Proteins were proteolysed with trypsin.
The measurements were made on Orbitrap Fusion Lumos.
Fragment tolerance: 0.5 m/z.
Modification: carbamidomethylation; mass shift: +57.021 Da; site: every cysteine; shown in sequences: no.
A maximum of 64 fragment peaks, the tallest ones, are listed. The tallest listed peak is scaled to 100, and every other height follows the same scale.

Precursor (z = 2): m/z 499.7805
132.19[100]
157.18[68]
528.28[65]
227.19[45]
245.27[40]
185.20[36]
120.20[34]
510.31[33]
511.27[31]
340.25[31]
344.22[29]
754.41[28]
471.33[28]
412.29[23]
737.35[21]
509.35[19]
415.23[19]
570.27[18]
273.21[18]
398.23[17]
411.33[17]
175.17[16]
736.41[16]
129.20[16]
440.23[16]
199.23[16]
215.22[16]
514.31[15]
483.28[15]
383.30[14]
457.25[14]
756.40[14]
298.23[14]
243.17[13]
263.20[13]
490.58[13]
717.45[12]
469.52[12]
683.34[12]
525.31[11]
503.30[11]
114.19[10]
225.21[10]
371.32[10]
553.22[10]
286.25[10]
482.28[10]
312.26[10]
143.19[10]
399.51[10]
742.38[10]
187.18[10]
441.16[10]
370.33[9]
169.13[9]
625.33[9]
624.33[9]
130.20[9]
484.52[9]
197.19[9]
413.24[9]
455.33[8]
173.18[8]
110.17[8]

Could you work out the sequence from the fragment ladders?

With a charge of 2+, the precursor at m/z 499.7805 amounts to 997.546 Da as a neutral molecule.

y series, read from the C-terminus, beginning at water plus a proton (19.018):
y1 132.19: +113.17 = L/I
y2 245.27: +113.08 = L/I
y4 471.33: +226.06 = a gap, perhaps E + P, or L/I + L/I
Difference between MH+ and the last y ion: 527.22 = residues left unassigned

b ions in order from the N-terminus, measured from a proton (1.007):
b2 185.20: +184.19 = a gap, perhaps A + L/I, or P + S
b3 286.25: +101.05 = T
b5 457.25: +171.00 = a gap, perhaps G + N
b6 528.28: +71.03 = A
b7 625.33: +97.05 = P
b8 754.41: +129.08 = E
From the final b ion to the full peptide (MH+, water subtracted): 226.13 = a gap, perhaps E + P, or L/I + L/I

What the steps support is [184.19]T[171.00]APELL; they leave the rest open. L is written for L/I.

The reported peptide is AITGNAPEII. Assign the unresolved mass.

184.19 Da is AI, whose residues add up to 184.121.
171.00 Da is GN, whose residues add up to 171.064.
Total: 997.544 Da calculated, 997.546 Da from the precursor.

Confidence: firm, 99%
Peak annotations: 114.19: y1-H2O, 132.19: y1, 157.18: a2, 185.20: b2, 227.19: y2-H2O, 245.27: y2, 286.25: b3, 440.23: b5-NH3, 457.25: b5, 471.33: y4, 510.31: b6-H2O, 528.28: b6, 625.33: b7, 736.41: b8-H2O, 737.35: b8-NH3, 754.41: b8